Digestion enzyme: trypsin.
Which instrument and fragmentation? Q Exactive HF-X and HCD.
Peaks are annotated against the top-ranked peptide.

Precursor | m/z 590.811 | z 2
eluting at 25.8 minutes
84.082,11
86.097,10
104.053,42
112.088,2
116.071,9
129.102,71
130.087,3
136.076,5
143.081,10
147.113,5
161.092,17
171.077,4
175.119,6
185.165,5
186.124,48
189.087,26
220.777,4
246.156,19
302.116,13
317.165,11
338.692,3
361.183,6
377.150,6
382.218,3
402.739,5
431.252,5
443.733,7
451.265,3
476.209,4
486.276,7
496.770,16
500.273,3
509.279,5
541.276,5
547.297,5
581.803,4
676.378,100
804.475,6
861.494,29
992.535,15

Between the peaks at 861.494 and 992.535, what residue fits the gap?
They sit 131.041 apart, and that matches methionine (M) (residue mass 131.040).

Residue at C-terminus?
Tyrosine, Y.

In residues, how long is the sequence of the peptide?
Peptide length = 10 residues.

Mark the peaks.
- y5, 676.38
- internal GK, 186.12
- immonium M, 104.05
- y7, 861.49
- b2, 189.09
- a2, 161.09
- y8^2, 496.77
- y8, 992.54
- b3-H2O, 302.12
- internal MGK, 317.17
- immonium K-NH3, 84.08
- immonium L/I, 86.10
- b8^2, 443.73
- b4, 377.15
- y6, 804.48
- y6^2, 402.74
- y9^2, 547.30
- y7^2, 431.25
- immonium Y, 136.08
- b2-H2O, 171.08
- parent-H2O^2, 581.80
- b9^2, 500.27
- y5^2, 338.69
- y3, 451.27
- internal PQR, 382.22
- immonium R-NH3, 112.09

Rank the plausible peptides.
STMGKPQRLY
How sure: very high

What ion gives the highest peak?
For m/z 676.378, the assignment is y5: the last 5 residues (PQRLY), charge 1+.